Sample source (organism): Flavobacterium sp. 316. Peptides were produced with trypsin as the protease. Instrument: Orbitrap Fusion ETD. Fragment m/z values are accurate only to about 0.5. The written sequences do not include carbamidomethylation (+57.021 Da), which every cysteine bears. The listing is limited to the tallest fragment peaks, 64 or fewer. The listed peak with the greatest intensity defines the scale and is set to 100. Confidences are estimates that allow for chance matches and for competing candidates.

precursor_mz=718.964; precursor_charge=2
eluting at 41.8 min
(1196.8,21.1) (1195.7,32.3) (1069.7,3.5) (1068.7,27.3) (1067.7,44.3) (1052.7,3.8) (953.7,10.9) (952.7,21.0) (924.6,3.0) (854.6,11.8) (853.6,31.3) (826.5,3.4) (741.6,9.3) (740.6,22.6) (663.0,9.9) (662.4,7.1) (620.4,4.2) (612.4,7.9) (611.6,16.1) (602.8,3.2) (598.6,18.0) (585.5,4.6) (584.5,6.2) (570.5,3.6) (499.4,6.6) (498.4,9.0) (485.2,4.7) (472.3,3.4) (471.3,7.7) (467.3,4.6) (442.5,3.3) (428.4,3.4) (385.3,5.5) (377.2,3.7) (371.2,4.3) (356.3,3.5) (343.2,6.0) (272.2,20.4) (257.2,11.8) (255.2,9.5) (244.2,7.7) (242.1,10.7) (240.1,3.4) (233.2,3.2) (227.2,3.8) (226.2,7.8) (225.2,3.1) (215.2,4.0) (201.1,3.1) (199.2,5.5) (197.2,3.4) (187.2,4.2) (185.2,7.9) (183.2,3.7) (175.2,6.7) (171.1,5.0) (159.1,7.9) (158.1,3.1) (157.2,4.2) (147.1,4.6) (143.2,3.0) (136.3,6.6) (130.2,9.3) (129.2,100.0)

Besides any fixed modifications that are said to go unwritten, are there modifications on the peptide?
Modifications to report: none.

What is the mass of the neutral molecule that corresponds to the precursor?
1435.913 Da, where the mass equals 2 times (m/z − 1.00728).

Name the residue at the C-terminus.
Residue: arginine (R).

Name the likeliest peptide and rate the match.
IKKDIIEILVPR
ID confidence: very strong

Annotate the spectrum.
157.2 = y1-18, 175.2 = y1, 225.2 = b2-17, 242.1 = b2, 255.2 = y2-17, 272.2 = y2, 371.2 = y3, 485.2 = b4, 570.5 = a5, 598.6 = y10(2+) or b5, 662.4 = y11(2+), 952.7 = y8, 1067.7 = y9, 1068.7 = y9 iso1, 1195.7 = y10, 1196.8 = y10 iso1

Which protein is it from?
S-adenosylmethionine synthase (metK, A0A2N9P8T2, Flavobacterium columnare), residues 212 to 223.